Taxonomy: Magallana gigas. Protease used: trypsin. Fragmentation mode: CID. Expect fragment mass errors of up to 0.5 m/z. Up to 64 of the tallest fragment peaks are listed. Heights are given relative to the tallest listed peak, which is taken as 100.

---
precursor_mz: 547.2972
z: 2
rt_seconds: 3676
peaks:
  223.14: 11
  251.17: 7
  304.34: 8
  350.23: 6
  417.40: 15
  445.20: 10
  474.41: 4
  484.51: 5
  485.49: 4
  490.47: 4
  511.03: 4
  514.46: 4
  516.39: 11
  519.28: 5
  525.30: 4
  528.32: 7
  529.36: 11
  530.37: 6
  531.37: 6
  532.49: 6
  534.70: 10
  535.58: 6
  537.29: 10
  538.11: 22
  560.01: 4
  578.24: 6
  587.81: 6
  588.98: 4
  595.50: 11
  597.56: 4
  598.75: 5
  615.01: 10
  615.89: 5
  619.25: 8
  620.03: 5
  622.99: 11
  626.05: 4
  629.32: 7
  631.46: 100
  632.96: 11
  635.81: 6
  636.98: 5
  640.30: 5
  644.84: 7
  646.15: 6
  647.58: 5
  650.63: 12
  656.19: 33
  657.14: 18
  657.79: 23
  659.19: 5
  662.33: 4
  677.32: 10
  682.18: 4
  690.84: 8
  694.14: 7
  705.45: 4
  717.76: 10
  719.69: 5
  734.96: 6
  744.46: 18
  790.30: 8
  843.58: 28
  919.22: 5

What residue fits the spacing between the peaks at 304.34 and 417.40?
With a residue mass of 113.08, leucine or isoleucine (L/I) matches the gap of 113.06.

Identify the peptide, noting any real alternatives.
SYVDLVLER
Assignment confidence: confident, 99%
Other candidates: none close

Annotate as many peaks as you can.
y2 = 304.34, y3 = 417.40, y4 = 516.39, y5 = 629.32, y6 = 744.46, y7 = 843.58, b2 = 251.17, b3 = 350.23, b5 = 578.24, b6 = 677.32, a2 = 223.14

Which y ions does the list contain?
y2, y3, y4, y5, y6 and y7.

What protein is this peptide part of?
RNA helicase (CGI_10020391, K1Q8C5), residues 735 to 743 (other genes whose proteins hold it: 4).

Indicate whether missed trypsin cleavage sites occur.
Zero missed sites.

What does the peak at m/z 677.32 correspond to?
m/z: 677.32 | Ion: b6 | Description: the first 6 residues (SYVDLV), charge 1+